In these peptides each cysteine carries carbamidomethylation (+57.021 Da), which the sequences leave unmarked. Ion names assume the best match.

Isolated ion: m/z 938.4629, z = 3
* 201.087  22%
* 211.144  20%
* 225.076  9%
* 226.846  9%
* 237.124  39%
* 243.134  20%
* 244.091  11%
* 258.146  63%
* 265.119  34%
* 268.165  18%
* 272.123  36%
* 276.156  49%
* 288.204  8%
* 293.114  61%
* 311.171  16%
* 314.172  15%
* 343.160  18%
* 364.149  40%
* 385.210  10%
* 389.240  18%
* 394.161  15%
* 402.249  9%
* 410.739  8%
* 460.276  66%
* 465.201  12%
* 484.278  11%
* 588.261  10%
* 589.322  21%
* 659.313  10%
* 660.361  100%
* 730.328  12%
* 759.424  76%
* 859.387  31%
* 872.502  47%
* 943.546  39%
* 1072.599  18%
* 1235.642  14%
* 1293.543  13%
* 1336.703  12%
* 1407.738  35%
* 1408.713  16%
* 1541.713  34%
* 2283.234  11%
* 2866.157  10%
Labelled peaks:
y2 +EK	276.16
y3 +I	389.24
y4 +A	460.28
y5 +E	589.32
y6 +A	660.36
y7 +V	759.42
y8 +L	872.50
y9 +A	943.55
y10 +E	1072.60
y11 +Y	1235.64
y12 +T	1336.70
y13 +A	1407.74
b4	343.16
b7 +SSA	588.26
b9 +AA	730.33
b10 +E	859.39
b14	1293.54
y2-H2O	258.15
internal AE	201.09
internal TY-CO	237.12
internal IE	243.13
internal AGD	244.09
internal TY	265.12
internal AAE	272.12
internal EY	293.11
internal EAL	314.17
internal AEY	364.15
internal EAAL	385.21
internal TYE	394.16
internal ATYE	465.20
Best match: VAGDSSAAAEYEAALATYEALVAEAIEK
P(correct): 0.99
Formula: C123H193N29O46
Calculated monoisotopic mass: 2812.3654 Da
Mass error: +0.5 ppm
Intensity explained: 83%
Bonds covered: 17 of 27
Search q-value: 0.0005
From protein: Secretory phospholipase A2 (SMACR_09519, A0A8S8ZV95)
Location: 146-173
Measured neutral mass: 2812.367 Da
Order taken from the database: V1-D4, S5-A7, Y11-A14, E27-K28

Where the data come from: Source species: Sordaria macrospora. Digestion protease: trypsin. MS/MS acquired on Q Exactive HF. These are deconvoluted peaks, so an ion of higher charge, the precursor included, can appear at its 1+ m/z.